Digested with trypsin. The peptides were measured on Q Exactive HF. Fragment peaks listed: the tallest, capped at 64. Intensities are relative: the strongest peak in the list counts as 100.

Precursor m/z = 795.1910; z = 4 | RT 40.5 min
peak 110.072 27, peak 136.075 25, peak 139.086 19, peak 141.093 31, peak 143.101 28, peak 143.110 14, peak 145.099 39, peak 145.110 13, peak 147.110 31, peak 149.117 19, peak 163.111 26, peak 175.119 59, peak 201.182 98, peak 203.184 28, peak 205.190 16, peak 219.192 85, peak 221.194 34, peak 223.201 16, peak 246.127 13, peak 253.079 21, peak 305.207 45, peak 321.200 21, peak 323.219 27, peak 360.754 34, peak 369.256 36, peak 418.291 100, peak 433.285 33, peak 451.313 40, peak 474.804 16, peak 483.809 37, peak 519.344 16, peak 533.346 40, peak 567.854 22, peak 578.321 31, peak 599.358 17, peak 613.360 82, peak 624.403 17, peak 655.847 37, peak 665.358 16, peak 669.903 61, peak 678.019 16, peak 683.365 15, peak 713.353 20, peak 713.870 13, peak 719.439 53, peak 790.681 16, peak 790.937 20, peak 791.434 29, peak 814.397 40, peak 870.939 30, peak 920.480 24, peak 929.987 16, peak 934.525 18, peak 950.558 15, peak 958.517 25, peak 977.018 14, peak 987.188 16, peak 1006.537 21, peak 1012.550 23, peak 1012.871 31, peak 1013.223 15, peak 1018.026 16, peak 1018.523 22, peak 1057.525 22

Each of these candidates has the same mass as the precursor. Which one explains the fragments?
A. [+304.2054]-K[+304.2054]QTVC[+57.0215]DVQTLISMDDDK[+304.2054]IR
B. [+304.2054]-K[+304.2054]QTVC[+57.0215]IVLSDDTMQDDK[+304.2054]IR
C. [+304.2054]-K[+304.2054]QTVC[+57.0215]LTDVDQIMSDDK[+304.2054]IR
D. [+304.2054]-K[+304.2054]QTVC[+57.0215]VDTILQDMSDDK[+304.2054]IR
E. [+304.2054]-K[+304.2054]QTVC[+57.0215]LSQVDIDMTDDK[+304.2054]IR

B, namely [+304.2054]-K[+304.2054]QTVC[+57.0215]IVLSDDTMQDDK[+304.2054]IR.

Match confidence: very high
Peak labels:
b5 2+	613.360
b6 2+	669.903
y1	175.119
b7 2+	719.439
b4 2+	533.346
y11 2+	814.397
y8 2+	655.847
b3 2+	483.809
b1 2+	369.256
y3 2+	360.754
b2 2+	433.285
y12 2+	870.939
y13 2+	920.480
p-NH3 4+	790.937
b11 2+	934.525
p-H2O 4+	790.681
b3-H2O 2+	474.804
y5	950.558
y14 2+	977.018